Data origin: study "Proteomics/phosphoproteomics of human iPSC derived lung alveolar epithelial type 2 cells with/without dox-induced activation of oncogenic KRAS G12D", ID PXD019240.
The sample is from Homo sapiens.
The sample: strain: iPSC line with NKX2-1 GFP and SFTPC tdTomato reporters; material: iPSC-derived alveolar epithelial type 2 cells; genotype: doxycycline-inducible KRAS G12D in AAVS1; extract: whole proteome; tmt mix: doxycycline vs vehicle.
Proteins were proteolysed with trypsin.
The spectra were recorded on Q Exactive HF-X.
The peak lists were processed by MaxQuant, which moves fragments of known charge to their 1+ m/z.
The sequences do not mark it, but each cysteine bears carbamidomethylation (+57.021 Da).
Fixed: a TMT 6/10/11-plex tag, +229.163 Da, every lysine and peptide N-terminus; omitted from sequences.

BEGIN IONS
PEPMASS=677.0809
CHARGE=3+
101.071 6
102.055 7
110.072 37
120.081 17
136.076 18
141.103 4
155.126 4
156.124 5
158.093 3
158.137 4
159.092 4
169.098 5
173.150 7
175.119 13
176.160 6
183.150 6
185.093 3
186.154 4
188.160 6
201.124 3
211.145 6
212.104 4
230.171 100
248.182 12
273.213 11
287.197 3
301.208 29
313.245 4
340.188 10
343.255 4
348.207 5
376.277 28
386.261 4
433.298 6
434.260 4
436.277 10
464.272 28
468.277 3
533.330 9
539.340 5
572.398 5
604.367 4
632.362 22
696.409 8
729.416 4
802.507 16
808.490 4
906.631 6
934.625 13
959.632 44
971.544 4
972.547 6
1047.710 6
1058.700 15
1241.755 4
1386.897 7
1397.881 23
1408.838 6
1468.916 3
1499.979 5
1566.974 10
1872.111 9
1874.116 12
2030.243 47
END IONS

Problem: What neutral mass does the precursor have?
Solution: Taking the proton mass 1.00728 off the m/z and then multiplying by 3 gives 2028.221 Da.

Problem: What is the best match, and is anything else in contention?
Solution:
* AYPAPLEVPKEK - high

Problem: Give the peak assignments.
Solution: [(102.055, "imm. E"), (136.076, "imm. Y"), (230.171, "intact tag"), (273.213, "a1"), (301.208, "b1"), (340.188, "internal-PLE"), (376.277, "y1"), (436.277, "a2"), (464.272, "b2"), (533.330, "a3"), (604.367, "a4"), (632.362, "b4"), (729.416, "b5"), (959.632, "y4"), (971.544, "b7"), (1058.700, "y5"), (1397.881, "y8"), (1468.916, "y9")]

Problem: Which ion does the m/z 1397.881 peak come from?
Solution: That peak, m/z 1397.881, is y8: the last 8 residues (PLEVPKEK), charge 1+.